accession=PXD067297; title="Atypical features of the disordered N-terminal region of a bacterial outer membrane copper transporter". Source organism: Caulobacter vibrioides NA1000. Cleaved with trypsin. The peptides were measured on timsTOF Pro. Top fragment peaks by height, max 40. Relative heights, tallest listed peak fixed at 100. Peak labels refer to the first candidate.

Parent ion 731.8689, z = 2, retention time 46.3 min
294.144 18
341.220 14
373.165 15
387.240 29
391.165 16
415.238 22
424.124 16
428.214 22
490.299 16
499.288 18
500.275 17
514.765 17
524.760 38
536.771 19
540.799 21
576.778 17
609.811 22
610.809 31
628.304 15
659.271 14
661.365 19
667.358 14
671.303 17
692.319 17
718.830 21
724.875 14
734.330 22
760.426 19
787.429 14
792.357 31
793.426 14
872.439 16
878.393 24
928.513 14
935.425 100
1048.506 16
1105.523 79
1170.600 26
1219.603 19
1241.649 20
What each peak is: 878.393 -> y7, 935.425 -> y8 +G, 1048.506 -> y9 +I, 524.760 -> y9²⁺, 1105.523 -> y10 +G, 609.811 -> y11²⁺ +I, 415.238 -> b4, 387.240 -> a4, 341.220 -> IGIG internal
Putative IDs: {"MIIGIGSDLC[Carbamidomethyl]DIR": "90%"}
PTMs: carbamidomethylation on C10 | Chemical formula: C61H107N17O20S2 | Precursor error: -6.0 ppm | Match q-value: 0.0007 | Residues the ladder does not order: M1-I2, S7-R13